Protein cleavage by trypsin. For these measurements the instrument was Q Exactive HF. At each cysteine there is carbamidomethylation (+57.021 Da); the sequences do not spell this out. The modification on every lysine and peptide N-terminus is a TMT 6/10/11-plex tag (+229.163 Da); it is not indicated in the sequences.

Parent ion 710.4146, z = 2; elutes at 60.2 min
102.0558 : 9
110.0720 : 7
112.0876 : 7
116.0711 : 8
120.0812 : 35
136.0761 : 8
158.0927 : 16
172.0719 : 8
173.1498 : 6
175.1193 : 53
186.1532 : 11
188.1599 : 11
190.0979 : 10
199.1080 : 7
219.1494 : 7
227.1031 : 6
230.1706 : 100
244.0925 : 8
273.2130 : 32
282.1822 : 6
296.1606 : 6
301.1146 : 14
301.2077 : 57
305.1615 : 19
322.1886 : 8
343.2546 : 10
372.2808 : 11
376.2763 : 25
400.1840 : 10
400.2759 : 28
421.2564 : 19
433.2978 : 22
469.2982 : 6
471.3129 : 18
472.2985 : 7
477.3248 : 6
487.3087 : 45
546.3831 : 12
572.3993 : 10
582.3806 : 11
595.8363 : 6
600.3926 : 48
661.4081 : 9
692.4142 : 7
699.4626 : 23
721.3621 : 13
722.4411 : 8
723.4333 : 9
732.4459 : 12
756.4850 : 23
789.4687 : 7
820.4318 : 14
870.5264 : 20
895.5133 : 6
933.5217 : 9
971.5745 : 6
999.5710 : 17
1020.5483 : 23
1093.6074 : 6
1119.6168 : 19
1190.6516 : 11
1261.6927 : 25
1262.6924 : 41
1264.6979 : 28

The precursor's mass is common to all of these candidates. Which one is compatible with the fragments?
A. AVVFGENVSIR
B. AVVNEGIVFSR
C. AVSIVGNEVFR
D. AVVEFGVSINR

Candidate C. Count the b and y ions that match: 5 for A, 5 for B, 16 for C and 5 for D.

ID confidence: 99%
Fragment matches:
y1	175.1193
y2	322.1886
y3	421.2564
y6	721.3621
y7	820.4318
y8	933.5217
y9	1020.5483
y10	1119.6168
b1	301.2077
b2	400.2759
b3	487.3087
b4	600.3926
b5	699.4626
b6	756.4850
b7	870.5264
b8	999.5710
y1-NH3	158.0927
y2-NH3	305.1615
b3-H2O	469.2982
b4-H2O	582.3806
a1	273.2130
a2	372.2808
a4	572.3993
a8	971.5745
internal-GN	172.0719
internal-NE	244.0925
internal-GNE	301.1146
internal-VGNE	400.1840
E immonium	102.0558
R-NH3 immonium	112.0876
F immonium	120.0812
cleaved tag	230.1706